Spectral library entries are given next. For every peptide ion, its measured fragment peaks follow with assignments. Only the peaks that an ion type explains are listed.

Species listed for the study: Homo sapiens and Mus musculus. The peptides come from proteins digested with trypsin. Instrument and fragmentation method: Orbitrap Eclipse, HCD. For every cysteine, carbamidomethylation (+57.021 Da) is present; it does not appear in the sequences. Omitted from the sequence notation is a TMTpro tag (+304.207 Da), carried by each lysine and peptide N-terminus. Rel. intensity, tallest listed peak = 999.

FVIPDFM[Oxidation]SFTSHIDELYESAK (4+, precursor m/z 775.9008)
120.081 = 240 immonium F
136.076 = 755 immonium Y
159.077 = 68 internal-SA
213.087 = 146 internal-PD
305.215 = 146 whole tag
360.156 = 87 internal-PDF
451.321 = 999 y1
452.284 = 384 b1
507.191 = 86 internal-PDFM[Oxidation]
522.358 = 444 y2
551.353 = 770 b2
609.391 = 582 y3
664.437 = 851 b3
720.424 = 86 y4-H2O
738.433 = 199 y4
856.428 = 93 b12-H2O++
876.516 = 272 b5
979.491 = 123 b14++
1023.584 = 73 b6
1030.513 = 96 y15-H2O++
1044.011 = 215 b15++
1100.554 = 62 b16++
Confidence: near certain

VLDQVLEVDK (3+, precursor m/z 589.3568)
201.123 = 47 internal-LD-CO
215.139 = 54 internal-LE-CO
229.119 = 51 internal-LD
243.134 = 88 internal-LE
244.093 = 66 internal-DQ
305.215 = 174 whole tag
376.289 = 78 a1
404.283 = 420 b1
451.321 = 368 y1
517.368 = 275 b2
566.347 = 425 y2
632.394 = 453 b3
665.416 = 214 y3
732.458 = 138 a4
760.452 = 999 b4
794.457 = 103 y4
831.525 = 77 a5
859.520 = 369 b5
907.542 = 58 y5
Confidence: near certain